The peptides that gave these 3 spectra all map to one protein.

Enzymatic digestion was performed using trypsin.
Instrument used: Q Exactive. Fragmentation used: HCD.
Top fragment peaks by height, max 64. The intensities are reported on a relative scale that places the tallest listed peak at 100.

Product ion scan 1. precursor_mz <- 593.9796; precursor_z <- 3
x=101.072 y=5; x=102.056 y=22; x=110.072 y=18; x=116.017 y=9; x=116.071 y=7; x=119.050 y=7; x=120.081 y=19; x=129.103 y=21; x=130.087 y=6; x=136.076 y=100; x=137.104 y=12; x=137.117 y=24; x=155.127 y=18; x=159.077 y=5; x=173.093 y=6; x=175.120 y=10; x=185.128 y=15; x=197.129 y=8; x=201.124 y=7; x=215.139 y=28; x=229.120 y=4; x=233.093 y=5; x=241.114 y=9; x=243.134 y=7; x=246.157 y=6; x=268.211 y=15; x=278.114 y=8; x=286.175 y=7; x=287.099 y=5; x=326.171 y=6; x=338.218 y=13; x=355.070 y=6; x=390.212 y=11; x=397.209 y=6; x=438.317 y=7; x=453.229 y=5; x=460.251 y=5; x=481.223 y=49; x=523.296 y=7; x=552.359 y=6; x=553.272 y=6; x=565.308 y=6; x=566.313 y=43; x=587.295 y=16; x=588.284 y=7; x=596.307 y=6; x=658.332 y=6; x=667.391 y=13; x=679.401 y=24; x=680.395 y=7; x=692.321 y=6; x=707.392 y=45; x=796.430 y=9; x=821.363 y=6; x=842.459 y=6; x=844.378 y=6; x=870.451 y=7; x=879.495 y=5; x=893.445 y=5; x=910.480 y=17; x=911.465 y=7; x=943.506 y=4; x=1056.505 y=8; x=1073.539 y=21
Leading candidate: R[+10.0083]GPC[+57.0215]IIYNEDNGIIK[+8.0142]
Assignment confidence: 99%
Interpreted peaks:
m/z 136.076: imm Y
m/z 481.223: b4
m/z 707.392: b6
m/z 679.401: a6
m/z 137.117: y1-H2O
m/z 102.056: imm E
m/z 1073.539: y9
m/z 155.127: y1
m/z 910.480: y8
m/z 268.211: y2
m/z 667.391: y6
m/z 796.430: y7
m/z 241.114: b4²⁺
m/z 1056.505: y9-NH3
m/z 278.114: int. YN
m/z 870.451: b7
m/z 438.317: y4
m/z 552.359: y5
m/z 842.459: a7
m/z 453.229: a4
m/z 893.445: y8-NH3
m/z 287.099: int. DNG

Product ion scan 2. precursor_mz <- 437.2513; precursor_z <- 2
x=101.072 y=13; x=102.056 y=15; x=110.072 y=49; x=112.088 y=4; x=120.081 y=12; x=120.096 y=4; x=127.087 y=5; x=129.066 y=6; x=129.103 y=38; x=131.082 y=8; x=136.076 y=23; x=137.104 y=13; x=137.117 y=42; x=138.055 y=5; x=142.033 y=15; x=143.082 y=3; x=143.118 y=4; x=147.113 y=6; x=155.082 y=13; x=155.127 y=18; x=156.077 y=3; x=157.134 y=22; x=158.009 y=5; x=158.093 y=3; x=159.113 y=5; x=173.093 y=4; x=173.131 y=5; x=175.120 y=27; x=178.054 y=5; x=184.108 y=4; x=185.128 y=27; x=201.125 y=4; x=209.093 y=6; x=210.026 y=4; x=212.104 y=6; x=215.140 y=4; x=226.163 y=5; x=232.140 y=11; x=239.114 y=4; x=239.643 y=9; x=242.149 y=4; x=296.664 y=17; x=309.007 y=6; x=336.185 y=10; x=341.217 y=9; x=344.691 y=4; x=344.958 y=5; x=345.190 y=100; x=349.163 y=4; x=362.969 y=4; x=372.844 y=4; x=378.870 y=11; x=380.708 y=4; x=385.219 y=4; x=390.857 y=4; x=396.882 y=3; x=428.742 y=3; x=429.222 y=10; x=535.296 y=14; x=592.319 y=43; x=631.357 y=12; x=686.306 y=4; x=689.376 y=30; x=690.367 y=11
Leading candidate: LAPGGHVGR[+10.0083]
Assignment confidence: 99%
Interpreted peaks:
m/z 345.190: b8²⁺
m/z 110.072: imm H
m/z 592.319: y6
m/z 689.376: b8
m/z 185.128: b2
m/z 157.134: a2
m/z 296.664: y6²⁺
m/z 535.296: y5
m/z 155.082: int. PG
m/z 336.185: b8-H2O²⁺
m/z 341.217: y3
m/z 239.643: y4²⁺
m/z 212.104: int. PGG
m/z 127.087: int. PG-CO
m/z 242.149: y2
m/z 349.163: int. PGGH
m/z 380.708: y8²⁺
m/z 428.742: p-NH3²⁺

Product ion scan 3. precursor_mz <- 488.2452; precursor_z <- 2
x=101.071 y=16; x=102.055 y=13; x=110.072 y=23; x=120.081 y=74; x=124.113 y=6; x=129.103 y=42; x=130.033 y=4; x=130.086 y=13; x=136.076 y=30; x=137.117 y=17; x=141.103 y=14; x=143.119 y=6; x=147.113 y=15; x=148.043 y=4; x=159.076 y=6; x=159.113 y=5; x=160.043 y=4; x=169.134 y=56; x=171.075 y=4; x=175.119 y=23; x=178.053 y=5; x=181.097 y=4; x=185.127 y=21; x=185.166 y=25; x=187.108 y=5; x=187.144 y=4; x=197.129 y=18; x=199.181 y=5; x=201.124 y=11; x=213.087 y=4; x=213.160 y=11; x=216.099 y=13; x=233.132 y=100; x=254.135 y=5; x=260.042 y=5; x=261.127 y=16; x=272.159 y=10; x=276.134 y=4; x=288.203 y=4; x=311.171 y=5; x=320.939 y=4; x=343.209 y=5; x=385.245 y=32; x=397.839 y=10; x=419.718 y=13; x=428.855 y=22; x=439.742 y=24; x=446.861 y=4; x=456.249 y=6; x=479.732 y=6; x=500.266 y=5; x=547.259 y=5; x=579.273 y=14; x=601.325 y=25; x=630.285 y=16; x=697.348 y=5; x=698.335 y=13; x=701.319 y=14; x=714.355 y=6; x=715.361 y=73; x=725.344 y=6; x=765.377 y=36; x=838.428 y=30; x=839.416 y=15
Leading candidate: M[+15.9949]INTDLSR[+10.0083]
Assignment confidence: 99%
Interpreted peaks:
m/z 233.132: a2
m/z 715.361: y6
m/z 385.245: y3
m/z 601.325: y5
m/z 185.127: y1
m/z 197.129: b2-CH4SO
m/z 261.127: b2
m/z 698.335: y6-NH3
m/z 272.159: y2
m/z 479.732: p-NH3²⁺
m/z 697.348: y6-H2O
m/z 500.266: y4
m/z 311.171: b3-CH4SO

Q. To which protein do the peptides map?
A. Large ribosomal subunit protein uL4 (RPL4, P36578, Homo sapiens).

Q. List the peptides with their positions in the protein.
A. RGPCIIYNEDNGIIK (205-219), LAPGGHVGR (240-248), MINTDLSR (284-291).

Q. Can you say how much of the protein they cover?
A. Sequence coverage is 7% (32 of 427 residues).